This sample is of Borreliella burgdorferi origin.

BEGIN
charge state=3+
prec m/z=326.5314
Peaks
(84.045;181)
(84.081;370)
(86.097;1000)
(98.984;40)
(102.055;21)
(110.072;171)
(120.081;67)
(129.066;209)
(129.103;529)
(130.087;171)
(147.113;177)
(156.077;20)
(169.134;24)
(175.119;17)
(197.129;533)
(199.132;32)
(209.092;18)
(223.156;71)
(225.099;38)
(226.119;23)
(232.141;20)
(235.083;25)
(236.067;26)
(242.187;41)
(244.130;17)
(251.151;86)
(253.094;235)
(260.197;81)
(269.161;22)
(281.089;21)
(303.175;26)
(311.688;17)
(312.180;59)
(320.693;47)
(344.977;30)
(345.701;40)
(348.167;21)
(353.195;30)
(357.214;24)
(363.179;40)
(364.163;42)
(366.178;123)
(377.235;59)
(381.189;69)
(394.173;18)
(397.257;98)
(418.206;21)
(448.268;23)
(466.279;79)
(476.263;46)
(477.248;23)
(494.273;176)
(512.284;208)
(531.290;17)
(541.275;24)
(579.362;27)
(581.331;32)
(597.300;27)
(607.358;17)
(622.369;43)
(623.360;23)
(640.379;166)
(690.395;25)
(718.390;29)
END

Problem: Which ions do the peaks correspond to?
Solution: y(1) = 147.113, y(2) = 260.197, y(3) = 397.257, y(3) 2+ = 199.132, y(4) = 512.284, y(5) = 640.379, y(5) 2+ = 320.693, y(6) 2+ = 377.235, b(5) = 581.331, b(6) = 718.390, y(1)-H2O = 129.103, y(1)-NH3 = 130.087, y(2)-H2O = 242.187, y(4)-H2O = 494.273, y(5)-H2O = 622.369, y(5)-H2O 2+ = 311.688, y(5)-NH3 2+ = 312.180, a(1) = 84.045, a(2) = 197.129, a(6) = 690.395, internal HI-CO = 223.156, internal DH-CO = 225.099, internal KD = 244.130, internal HI = 251.151, internal DH = 253.094, internal LKD = 357.214, internal DHI = 366.178, internal KDH = 381.189, immonium K-NH3 = 84.081, immonium L/I = 86.097, immonium E = 102.055, immonium H = 110.072

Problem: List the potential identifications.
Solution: [Glu->pyro-Glu]-EILKDHIK (confidence 99%)